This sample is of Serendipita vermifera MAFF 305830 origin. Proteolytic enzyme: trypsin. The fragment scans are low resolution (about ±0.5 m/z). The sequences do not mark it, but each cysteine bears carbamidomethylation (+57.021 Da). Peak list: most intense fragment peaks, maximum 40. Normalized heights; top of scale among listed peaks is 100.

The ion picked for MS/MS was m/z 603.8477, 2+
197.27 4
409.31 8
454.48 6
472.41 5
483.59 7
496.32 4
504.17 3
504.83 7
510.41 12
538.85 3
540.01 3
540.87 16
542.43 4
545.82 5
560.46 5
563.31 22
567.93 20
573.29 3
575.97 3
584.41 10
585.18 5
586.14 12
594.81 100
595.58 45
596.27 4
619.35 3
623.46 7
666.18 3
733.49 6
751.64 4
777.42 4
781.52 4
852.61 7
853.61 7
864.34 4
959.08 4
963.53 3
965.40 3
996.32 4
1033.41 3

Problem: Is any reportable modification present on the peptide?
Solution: None.

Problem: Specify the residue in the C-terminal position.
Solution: Residue: arginine (R).

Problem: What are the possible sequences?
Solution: QIITQITYAR [very strong]

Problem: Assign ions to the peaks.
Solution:
| m/z | ion |
|---|---|
| 594.81 | precursor-H2O++ |
| 510.41 | y(4) |
| 584.41 | b(5) |
| 409.31 | y(3) |
| 623.46 | y(5) |
| 852.61 | y(7) |
| 733.49 | y(6)-H2O |
| 781.52 | b(7)-NH3 |
| 751.64 | y(6) |
| 540.01 | y(9)++ |

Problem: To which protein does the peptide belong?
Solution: Large ribosomal subunit protein uL18 C-terminal eukaryotes domain-containing protein (M408DRAFT_330884, A0A0C3B2X7), residues 59 to 68.